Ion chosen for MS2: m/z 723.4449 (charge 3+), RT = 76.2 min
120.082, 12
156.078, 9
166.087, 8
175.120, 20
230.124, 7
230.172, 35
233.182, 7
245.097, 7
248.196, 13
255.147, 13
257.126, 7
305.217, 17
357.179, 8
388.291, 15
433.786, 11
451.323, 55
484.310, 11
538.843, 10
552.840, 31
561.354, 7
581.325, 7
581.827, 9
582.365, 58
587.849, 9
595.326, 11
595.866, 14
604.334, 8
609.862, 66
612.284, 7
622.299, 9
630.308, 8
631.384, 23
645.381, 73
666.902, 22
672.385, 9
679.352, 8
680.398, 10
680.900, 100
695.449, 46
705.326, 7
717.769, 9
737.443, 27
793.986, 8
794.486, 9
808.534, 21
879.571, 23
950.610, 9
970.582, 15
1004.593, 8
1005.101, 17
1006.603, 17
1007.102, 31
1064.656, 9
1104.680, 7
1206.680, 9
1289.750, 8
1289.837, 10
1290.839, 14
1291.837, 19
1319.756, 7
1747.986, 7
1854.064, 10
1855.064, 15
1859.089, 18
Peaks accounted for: {"451.323": "y1", "582.365": "y2", "695.449": "y3", "808.534": "y4", "879.571": "y5", "950.610": "y6", "1064.656": "y7", "433.786": "b2²⁺", "484.310": "b3²⁺", "1104.680": "b4", "552.840": "b4²⁺", "609.862": "b5²⁺", "1289.750": "b6", "645.381": "b6²⁺", "680.900": "b7²⁺", "737.443": "b8²⁺", "793.986": "b9²⁺", "672.385": "b7-NH3²⁺", "717.769": "p-NH3³⁺", "257.126": "int(NAA)", "305.217": "intact tag", "794.486": "b9²⁺ isotope"}
First choice: (+304.21)-K(+304.21)ETHNAAIIMK(+304.21) [0.99]
Molecular formula: C78[13C]21H169N19[15N]6O25S
Explained intensity: 54%
Protein: Glia maturation factor beta (Gmfb, Q9CQI3)
Position in protein: 25-35
Precursor neutral mass: 2167.313 Da
Residues the ladder does not order: K1-E2

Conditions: This sample is of Mus musculus origin. Experimental condition: run type: fraction series; material: hippocampus; fraction: 12. Proteolysis was carried out with trypsin. Spectra were recorded on Orbitrap Exploris 480 using HCD fragmentation.